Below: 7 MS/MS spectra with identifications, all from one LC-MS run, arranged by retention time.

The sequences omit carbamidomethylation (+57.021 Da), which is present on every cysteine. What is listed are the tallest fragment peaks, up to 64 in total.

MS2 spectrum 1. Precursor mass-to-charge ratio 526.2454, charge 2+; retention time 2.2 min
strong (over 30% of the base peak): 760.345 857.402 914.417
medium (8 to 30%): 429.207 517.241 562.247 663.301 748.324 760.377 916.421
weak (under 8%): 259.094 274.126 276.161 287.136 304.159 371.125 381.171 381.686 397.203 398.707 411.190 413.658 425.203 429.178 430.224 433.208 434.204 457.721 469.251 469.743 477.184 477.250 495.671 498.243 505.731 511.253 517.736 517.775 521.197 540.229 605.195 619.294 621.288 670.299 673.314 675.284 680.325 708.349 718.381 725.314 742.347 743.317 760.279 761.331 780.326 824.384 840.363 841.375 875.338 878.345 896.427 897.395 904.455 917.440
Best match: HGPPTEEER
Probability: 99%
Share of listed intensity explained: 67%
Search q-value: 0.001
Stretches of unproven order: E8-R9
Fragment matches: int. EE (259.094), b3-H2O (274.126), y2-NH3 (287.136), y2 (304.159), int. PPTE (425.203), y7^2+ (429.207), y3 (433.208), y8^2+ (457.721), precursor-H2O^2+ (517.241), precursor-NH3^2+ (517.736), y4 (562.247), b6 (619.294), y5 (663.301), y6-H2O (742.347), y6-NH3 (743.317), b7 (748.324), y6 (760.345), y7-NH3 (840.363), y7 (857.402), y8-H2O (896.427), y8-NH3 (897.395), y8 (914.417)

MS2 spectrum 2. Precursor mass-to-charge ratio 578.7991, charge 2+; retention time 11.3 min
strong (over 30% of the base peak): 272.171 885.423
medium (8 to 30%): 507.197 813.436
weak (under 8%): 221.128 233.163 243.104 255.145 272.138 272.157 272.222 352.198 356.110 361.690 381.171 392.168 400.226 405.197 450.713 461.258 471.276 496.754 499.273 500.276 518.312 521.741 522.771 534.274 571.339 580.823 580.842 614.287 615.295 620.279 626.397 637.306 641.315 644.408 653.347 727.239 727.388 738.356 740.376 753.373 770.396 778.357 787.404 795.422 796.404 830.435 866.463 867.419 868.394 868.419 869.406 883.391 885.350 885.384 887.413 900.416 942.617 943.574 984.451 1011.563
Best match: FTIHDRDPR
Probability: 85%
Runners-up: other, 15%
Share of listed intensity explained: 63%
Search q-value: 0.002
Stretches of unproven order: F1-H4, P8-R9
Fragment matches: a2 (221.128), y2-NH3 (255.145), int. DR (272.138), y4^2+ (272.157), y2 (272.171), int. TIH (352.198), a4 (471.276), y8-NH3^2+ (496.754), b4 (499.273), b5 (614.287), b6-NH3 (753.373), b6 (770.396), y6-NH3 (778.357), b7-H2O (867.419), b7-NH3 (868.394), b7-H2O M+1 (868.419), b7 (885.423)

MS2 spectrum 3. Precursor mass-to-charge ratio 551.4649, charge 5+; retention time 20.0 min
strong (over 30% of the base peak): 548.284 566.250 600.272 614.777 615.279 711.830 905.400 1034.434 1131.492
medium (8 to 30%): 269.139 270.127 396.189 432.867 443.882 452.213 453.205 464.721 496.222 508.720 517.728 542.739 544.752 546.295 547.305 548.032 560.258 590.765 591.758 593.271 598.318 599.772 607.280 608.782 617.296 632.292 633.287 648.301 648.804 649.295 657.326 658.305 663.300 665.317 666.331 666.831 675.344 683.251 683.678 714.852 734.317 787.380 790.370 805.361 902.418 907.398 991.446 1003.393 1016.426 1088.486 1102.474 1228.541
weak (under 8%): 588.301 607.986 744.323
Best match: VIQWATHHKDDPPPPEDDENREK
Probability: 90%
Share of listed intensity explained: 53%
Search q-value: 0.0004
Stretches of unproven order: V1-D11, N20-K23
Fragment matches: y7^2+ (453.205), y8-H2O^2+ (508.720), y8^2+ (517.728), y4 (546.295), y9^2+ (566.250), y10^2+ (614.777), y10^2+ M+1 (615.279), int. PPPPED (633.287), y5-H2O (657.326), y11^2+ (663.300), b11^2+ (666.331), b11^2+ M+1 (666.831), y5 (675.344), int. PPEDDE (683.251), y12^2+ (711.830), b12^2+ (714.852), y6 (790.370), y7 (905.400), y8-H2O (1016.426), y8 (1034.434), y9 (1131.492), y10 (1228.541)

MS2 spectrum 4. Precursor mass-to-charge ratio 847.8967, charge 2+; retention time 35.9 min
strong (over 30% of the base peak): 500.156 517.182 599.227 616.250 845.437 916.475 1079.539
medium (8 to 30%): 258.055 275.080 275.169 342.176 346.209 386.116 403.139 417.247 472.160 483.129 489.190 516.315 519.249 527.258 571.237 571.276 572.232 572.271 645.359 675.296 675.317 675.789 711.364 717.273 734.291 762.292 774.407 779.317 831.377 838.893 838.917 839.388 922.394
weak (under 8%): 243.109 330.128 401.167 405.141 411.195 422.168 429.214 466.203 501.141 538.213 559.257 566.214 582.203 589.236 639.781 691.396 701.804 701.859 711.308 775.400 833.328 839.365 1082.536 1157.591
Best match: CNQNVYAAEEVAAAGK
Probability: 99%
Share of listed intensity explained: 68%
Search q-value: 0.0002
Stretches of unproven order: C1-N2, A14-K16
Fragment matches: int. NQ (243.109), b2-NH3 (258.055), b2 (275.080), y3 (275.169), int. AEE (330.128), int. QNV (342.176), y4 (346.209), b3-NH3 (386.116), int. AAEE (401.167), b3 (403.139), y5 (417.247), a4 (489.190), b4-NH3 (500.156), y6 (516.315), b4 (517.182), b5-NH3 (599.227), b5 (616.250), y7 (645.359), y14-H2O^2+ (701.859), b6-NH3 (762.292), y8 (774.407), b6 (779.317), b7-NH3 (833.328), precursor-H2O^2+ (838.893), precursor-NH3^2+ (839.388), y9 (845.437), y10 (916.475), y11 (1079.539)

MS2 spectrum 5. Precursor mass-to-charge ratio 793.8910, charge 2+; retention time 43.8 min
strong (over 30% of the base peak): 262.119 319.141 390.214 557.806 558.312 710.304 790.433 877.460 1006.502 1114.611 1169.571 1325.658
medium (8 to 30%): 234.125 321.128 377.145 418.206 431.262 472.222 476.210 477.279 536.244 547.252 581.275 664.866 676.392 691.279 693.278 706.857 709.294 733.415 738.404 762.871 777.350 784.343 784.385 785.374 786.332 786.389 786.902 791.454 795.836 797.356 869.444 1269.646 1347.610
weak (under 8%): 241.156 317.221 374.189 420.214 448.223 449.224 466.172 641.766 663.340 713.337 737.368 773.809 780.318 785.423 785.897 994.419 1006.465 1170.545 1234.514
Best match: NFGVYESGGTVTEVK
Probability: 99%
Share of listed intensity explained: 58%
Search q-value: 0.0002
Stretches of unproven order: N1-F2, T10-K15
Fragment matches: a2 (234.125), b2 (262.119), b3 (319.141), a4 (390.214), b4 (418.206), y5-NH3 (558.312), b5 (581.275), y13^2+ (663.340), y6 (676.392), b6-NH3 (693.278), b6 (710.304), y7 (733.415), b7-NH3 (780.318), precursor-NH3^2+ (785.374), y8 (790.433), b7 (797.356), y9 (877.460), b10-H2O (994.419), y10 (1006.502), y11 (1169.571), y13 (1325.658)

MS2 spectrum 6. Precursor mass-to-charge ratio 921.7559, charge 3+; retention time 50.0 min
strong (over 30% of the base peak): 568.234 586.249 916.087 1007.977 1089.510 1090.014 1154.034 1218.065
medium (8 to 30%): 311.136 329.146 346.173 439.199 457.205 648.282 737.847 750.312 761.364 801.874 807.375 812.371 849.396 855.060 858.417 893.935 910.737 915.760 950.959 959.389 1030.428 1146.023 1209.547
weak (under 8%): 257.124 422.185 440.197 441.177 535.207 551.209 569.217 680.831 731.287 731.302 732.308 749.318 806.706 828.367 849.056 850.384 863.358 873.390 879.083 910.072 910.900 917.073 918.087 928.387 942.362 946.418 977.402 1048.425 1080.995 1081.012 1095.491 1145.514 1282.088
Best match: EAQQEYNNALQDGHGAYLLEQDEK
Probability: 99%
Share of listed intensity explained: 82%
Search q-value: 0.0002
Stretches of unproven order: E1-A2, D12-G15, A16-L18, E20-K24
Fragment matches: int. QQ (257.124), b3-H2O (311.136), b3 (329.146), b4-H2O (439.199), b4 (457.205), b5-H2O (568.234), b5-NH3 (569.217), b5 (586.249), y5 (648.282), b6-H2O (731.302), y13^2+ (737.847), b6 (749.318), y6 (761.364), y14^2+ (801.874), b15^2+ (828.367), y22^3+ (855.060), y15^2+ (858.417), b7 (863.358), y16^2+ (893.935), precursor-H2O^3+ (915.760), precursor-NH3^3+ (916.087), y17^2+ (950.959), b8-H2O (959.389), b8 (977.402), y18^2+ (1007.977), b9-H2O (1030.428), b9 (1048.425), y19-NH3^2+ (1080.995), y19^2+ (1089.510), y19^2+ M+1 (1090.014), y20-NH3^2+ (1145.514), y20-NH3^2+ M+1 (1146.023), y20^2+ (1154.034), y21-NH3^2+ (1209.547), y21^2+ (1218.065), y22^2+ (1282.088)

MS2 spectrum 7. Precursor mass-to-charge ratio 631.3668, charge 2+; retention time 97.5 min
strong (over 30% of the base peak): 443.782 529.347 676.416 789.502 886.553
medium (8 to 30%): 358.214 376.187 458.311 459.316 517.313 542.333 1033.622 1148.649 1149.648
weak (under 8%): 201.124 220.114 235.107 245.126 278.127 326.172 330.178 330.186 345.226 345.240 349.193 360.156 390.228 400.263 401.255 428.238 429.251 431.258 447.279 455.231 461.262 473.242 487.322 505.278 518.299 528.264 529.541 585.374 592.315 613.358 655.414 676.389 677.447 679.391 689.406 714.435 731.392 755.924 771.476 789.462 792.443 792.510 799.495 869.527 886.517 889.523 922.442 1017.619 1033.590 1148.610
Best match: IDFPIFALLGR
Probability: 99%
Share of listed intensity explained: 78%
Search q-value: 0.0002
Stretches of unproven order: L9-R11
Fragment matches: a2 (201.124), y3 (345.226), int. FPI (358.214), int. DFP (360.156), b3 (376.187), int. PIFA (429.251), y8^2+ (443.782), b4-H2O (455.231), y4 (458.311), b4 (473.242), y9^2+ (517.313), y5 (529.347), int. PIFAL (542.333), int. PIFALL (655.414), y6 (676.416), y7 (789.502), y8-NH3 (869.527), y8 (886.553), y9 (1033.622), y10 (1148.649)

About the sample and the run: The sample was prepared from Adineta vaga. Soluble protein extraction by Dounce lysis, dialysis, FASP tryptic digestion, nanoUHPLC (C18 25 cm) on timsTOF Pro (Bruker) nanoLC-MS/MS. The sample: material: whole animal soluble protein extract. The digesting enzyme was trypsin. Acquisition instrument: timsTOF Pro.